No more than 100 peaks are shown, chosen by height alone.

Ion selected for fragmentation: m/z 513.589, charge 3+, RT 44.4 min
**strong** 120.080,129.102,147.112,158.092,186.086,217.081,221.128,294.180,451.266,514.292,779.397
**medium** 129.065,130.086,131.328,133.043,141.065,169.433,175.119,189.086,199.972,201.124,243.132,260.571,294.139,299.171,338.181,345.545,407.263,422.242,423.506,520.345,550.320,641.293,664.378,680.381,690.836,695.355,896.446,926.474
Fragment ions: 147.11 (y1 +K); 294.18 (y2 +F); 407.26 (y3 +L); 520.35 (y4 +L); 680.38 (y5 +C[Carbamidomethyl]); 896.45 (y7 +DT); 186.09 (b2 +NA); 299.17 (b3 +L); 129.10 (y1-H2O); 130.09 (y1-NH3); 158.09 (a2); 120.08 (imm F); 133.04 (imm C(cam))
Candidates:
#1 NALSEQDTC[Carbamidomethyl]LLFK	0.99
PTMs: carbamidomethylation on C9; Formula: C66H107N17O23S; Matched intensity: 44%; Cleavages seen: 8 of 12; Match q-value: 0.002; Measured neutral mass: 1537.745 Da

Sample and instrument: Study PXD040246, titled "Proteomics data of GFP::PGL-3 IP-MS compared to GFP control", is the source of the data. The sample under study is from Caenorhabditis elegans. Sample conditions: material: embryos; treatment: heat stress (26 °C); extract: GFP-Trap immunoprecipitation. Digest: trypsin. The measurements used Orbitrap Exploris 480 as the mass spectrometer and HCD for fragmentation.